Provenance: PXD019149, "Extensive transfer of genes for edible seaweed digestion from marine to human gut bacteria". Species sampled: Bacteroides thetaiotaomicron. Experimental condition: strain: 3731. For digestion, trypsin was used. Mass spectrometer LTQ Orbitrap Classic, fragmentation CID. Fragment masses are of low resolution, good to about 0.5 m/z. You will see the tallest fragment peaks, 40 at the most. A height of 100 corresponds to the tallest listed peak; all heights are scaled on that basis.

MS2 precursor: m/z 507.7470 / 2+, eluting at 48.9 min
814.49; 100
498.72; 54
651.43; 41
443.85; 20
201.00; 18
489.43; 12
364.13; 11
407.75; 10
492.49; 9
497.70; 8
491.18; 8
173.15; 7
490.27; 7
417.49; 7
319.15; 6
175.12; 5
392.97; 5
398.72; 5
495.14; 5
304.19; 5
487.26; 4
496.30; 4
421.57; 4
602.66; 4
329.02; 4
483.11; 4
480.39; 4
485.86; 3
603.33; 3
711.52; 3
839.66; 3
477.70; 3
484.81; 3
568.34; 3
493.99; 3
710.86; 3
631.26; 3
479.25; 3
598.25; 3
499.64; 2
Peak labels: a2 (173.15); y1 (175.12); b2 (201.00); y2 (304.19); b3 (364.13); y6 2+ (407.75); y4-NH3 (487.26); precursor-H2O 2+ (498.72); b5 (598.25); y5 (651.43); b6 (711.52); y6 (814.49)
Potential peptides:
1. AEYFSLER (99%)
Chemical formula: C46H67N11O15 | Precursor error: -2.3 ppm | Intensity explained: 64%